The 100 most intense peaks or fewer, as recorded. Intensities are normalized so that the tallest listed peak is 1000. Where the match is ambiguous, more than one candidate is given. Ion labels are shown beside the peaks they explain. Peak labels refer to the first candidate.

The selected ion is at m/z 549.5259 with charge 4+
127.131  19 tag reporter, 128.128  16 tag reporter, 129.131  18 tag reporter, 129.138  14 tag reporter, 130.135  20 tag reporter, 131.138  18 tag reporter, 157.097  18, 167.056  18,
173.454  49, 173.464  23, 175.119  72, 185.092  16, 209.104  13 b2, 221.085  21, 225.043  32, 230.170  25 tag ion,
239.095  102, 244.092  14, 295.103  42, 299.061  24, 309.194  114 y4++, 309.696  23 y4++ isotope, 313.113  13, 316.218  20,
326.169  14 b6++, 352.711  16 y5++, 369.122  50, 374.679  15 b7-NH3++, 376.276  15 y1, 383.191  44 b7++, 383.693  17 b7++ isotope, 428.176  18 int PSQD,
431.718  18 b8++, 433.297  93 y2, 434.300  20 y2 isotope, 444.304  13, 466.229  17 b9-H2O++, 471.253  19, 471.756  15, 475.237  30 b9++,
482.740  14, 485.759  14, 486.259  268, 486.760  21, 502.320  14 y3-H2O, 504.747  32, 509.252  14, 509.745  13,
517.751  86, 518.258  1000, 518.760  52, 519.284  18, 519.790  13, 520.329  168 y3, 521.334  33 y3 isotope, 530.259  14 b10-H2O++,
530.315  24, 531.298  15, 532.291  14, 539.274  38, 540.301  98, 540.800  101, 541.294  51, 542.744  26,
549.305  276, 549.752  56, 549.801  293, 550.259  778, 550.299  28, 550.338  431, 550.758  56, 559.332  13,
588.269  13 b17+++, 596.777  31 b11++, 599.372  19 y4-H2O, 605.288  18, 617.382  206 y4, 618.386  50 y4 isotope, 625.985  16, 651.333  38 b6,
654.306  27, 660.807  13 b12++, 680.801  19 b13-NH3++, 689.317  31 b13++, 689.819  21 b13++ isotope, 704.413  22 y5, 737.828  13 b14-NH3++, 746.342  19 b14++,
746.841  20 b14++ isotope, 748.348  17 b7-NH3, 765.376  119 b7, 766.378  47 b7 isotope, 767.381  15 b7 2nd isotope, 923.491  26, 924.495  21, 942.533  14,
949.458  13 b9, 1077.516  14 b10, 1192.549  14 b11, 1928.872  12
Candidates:
1. AHRGTQNPSQDQGNSPSGK(tmt) (high, 99%)
Chemical formula: C85[13C]4H144N31[15N]O33; Calculated mass: 2194.0678 Da; Mass error: +3.0 ppm; Explained intensity: 26%; Bonds covered: 14 of 18; Organism: Homo sapiens; Order not shown by the fragments: A1-H2, R3-Q6

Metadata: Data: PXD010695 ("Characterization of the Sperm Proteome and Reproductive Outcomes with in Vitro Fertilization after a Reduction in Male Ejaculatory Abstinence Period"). Sample from Homo sapiens. Recorded for this sample: material: sperm from semen; clinical group: normal. Proteins were cut into peptides with trypsin. Spectra were acquired by HCD fragmentation; the instrument was Orbitrap Fusion.